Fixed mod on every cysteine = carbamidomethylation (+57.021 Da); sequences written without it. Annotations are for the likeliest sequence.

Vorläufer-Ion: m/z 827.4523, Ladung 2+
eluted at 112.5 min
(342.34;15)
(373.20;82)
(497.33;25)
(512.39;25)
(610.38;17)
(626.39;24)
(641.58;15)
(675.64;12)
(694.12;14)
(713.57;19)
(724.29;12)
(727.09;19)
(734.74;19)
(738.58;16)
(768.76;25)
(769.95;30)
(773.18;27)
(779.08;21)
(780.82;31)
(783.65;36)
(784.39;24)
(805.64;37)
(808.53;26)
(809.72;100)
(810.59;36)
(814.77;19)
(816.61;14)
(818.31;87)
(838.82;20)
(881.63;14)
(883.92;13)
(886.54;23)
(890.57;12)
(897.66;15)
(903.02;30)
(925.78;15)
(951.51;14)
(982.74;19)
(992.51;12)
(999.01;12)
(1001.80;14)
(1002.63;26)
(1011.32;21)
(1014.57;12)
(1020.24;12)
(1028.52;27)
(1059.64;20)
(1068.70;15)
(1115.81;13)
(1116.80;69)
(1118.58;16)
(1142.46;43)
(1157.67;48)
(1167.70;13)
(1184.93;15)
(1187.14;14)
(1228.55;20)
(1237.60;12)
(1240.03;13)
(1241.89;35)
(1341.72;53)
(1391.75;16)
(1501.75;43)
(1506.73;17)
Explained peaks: 497.33 = y4, 626.39 = y5 +E, 886.54 = y7 +LF, 1014.57 = y8 +Q, 1142.46 = y9 +Q, 1241.89 = y10 +V, 713.57 = y12++ +AL, 769.95 = y13++ +I, 512.39 = b5, 881.63 = b8 +QQL, 1028.52 = b9 +F, 1157.67 = b10 +E, 1228.55 = b11 +A, 1341.72 = b12 +L, 1501.75 = b13 +C, 818.31 = prec-H2O++
Possible sequences:
1. DIALVQQLFEALCK(+6) (firm)
Precursor mass error: -0.2 ppm
Matched intensity: 33%
Protein match: Proteasome adapter and scaffold protein ECM29 (Ecpas, Q6PDI5)
Protein positions: 432-445
Observed mass: 1652.890 Da

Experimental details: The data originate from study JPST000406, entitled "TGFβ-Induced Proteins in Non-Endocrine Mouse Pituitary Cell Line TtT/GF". The sample is from Mus musculus. Recorded for this sample: strain: TtT/GF; material: cultured cells; silac mix: vehicle (light) and TGFβ (heavy); fraction: fraction 2. Proteolysis was carried out with trypsin. Source instrument: LTQ Orbitrap. Expect fragment mass errors of up to 0.5 m/z.